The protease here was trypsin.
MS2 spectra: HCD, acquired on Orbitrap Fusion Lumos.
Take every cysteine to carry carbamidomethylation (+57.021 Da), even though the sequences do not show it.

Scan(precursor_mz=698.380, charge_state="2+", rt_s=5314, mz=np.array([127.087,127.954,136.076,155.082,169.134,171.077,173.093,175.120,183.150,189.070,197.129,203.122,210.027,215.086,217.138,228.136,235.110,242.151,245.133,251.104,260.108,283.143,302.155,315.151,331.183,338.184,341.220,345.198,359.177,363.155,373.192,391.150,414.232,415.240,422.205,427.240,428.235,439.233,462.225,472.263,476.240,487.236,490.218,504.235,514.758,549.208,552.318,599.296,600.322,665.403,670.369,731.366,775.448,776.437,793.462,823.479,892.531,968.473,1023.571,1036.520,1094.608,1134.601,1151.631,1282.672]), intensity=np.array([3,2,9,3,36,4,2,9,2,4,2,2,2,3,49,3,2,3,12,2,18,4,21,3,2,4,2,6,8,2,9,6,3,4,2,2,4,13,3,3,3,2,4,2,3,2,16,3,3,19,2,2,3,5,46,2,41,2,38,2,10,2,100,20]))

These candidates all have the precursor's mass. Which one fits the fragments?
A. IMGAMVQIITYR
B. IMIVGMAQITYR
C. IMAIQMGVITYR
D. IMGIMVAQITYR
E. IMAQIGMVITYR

It's A: IMGAMVQIITYR. The counts of b and y ions that match are 16 for A, 7 for B, 7 for C, 10 for D and 7 for E.

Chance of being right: 0.99
Assigned peaks: 175.120 is y1; 338.184 is y2; 439.233 is y3; 552.318 is y4; 665.403 is y5; 793.462 is y6; 892.531 is y7; 1023.571 is y8; 1094.608 is y9; 1151.631 is y10; 1282.672 is y11; 245.133 is b2; 302.155 is b3; 373.192 is b4; 504.235 is b5; 731.366 is b7; 422.205 is y3-NH3; 775.448 is y6-H2O; 776.437 is y6-NH3; 1134.601 is y10-NH3; 217.138 is a2; 345.198 is a4; 476.240 is a5; 189.070 is internal MG; 228.136 is internal VQ; 242.151 is internal QI; 260.108 is internal MGA; 341.220 is internal VQI; 359.177 is internal MVQ; 391.150 is internal MGAM; 472.263 is internal MVQI; 136.076 is immonium Y